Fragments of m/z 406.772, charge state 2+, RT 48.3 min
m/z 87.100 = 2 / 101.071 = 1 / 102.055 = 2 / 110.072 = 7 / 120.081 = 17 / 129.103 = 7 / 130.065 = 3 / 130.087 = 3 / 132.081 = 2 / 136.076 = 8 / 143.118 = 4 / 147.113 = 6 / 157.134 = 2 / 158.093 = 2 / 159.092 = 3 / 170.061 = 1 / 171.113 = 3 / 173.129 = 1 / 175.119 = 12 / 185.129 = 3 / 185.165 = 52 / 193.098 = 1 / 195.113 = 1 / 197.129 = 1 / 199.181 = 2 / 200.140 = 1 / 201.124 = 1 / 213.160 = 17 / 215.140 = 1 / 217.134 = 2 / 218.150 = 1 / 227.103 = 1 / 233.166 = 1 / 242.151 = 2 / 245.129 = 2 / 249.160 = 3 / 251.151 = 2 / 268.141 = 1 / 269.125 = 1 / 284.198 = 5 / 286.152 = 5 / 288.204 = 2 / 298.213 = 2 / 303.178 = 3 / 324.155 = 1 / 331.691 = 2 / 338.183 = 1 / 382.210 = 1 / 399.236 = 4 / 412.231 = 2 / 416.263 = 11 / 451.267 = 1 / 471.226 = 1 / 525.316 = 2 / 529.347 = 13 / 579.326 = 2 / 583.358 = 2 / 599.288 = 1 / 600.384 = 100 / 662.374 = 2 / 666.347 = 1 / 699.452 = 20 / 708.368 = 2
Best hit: IVALLQR (confident, 99%)
Theoretical neutral mass: 811.5280 Da; Matched intensity: 71%; Cleavages seen: 6 of 6; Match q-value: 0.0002; Measured neutral mass: 811.529 Da
Ions assigned:
600.384,y5
185.165,a2
699.452,y6
213.160,b2
529.347,y4
175.119,y1
416.263,y3
284.198,b3
286.152,y2-NH3
399.236,y3-NH3
143.118,internal VA-CO
303.178,y2
185.129,internal AL
171.113,internal VA
157.134,internal AL-CO
242.151,internal LQ
583.358,y5-NH3
158.093,y1-NH3
298.213,internal ALL
101.071,immonium Q

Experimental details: Sample: Cricetulus griseus. Conditions of this sample: strain: CHO-K1GS (non-antibody producing); material: cell pellet; medium: CD FortiCHO with 4 mM L-glutamine; treatment: cycloheximide before harvest; dose: 100 µg/ml for 5 min; time: 96 h (exponential phase). Peptides were produced with trypsin as the protease. MS2 spectra: HCD, acquired on Orbitrap Eclipse.